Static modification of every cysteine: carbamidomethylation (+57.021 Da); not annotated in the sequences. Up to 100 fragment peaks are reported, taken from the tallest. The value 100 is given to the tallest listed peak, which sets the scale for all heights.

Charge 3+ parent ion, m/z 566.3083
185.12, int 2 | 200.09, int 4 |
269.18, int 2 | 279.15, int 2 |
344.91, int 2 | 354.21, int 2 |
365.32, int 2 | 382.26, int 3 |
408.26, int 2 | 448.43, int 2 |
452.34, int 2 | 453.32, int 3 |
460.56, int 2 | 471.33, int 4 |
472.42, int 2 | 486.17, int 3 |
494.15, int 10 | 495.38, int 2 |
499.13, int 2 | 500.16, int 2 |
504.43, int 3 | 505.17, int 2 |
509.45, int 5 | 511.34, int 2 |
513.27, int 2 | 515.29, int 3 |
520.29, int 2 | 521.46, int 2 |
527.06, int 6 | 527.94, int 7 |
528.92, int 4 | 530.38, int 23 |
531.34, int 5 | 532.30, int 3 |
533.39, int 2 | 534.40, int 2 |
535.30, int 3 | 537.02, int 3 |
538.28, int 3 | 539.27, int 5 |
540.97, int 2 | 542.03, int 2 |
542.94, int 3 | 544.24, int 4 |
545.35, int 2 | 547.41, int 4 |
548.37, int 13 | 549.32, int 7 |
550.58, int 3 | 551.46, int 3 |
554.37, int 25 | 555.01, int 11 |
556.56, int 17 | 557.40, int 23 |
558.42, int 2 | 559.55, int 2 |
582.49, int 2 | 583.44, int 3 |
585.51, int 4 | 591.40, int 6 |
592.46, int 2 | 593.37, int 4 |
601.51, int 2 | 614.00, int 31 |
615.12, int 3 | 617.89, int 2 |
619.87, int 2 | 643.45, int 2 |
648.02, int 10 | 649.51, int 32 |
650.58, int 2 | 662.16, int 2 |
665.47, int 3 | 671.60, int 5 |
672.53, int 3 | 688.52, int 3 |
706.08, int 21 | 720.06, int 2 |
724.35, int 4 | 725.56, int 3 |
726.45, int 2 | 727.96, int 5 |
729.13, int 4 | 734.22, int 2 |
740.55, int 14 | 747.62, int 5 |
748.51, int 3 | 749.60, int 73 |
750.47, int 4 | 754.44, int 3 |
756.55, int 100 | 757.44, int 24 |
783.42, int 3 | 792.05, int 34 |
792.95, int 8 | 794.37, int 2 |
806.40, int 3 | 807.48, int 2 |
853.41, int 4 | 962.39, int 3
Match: AQSLAGDRPANQTVIR - 0.99
Modifications: none
Molecular formula: C70H121N25O24
Theoretical neutral mass: 1695.9016 Da
Neutral mass: 1695.903 Da
Order not shown by the fragments: A1-Q2, G6-D7, R8-R16
Ions assigned: {"200.09": "b2", "494.15": "y14-H2O^3", "614.00": "y11^2", "643.45": "b7", "649.51": "y12^2", "706.08": "y13^2", "740.55": "y14-H2O^2", "749.60": "y14^2"}

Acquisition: Sample origin: Magallana gigas. Experimental condition: material: gill mitochondria; extract: phosphoprotein-enriched mitochondrial proteins. The proteins were cleaved with trypsin. Fragment masses are of low resolution, good to about 0.5 m/z.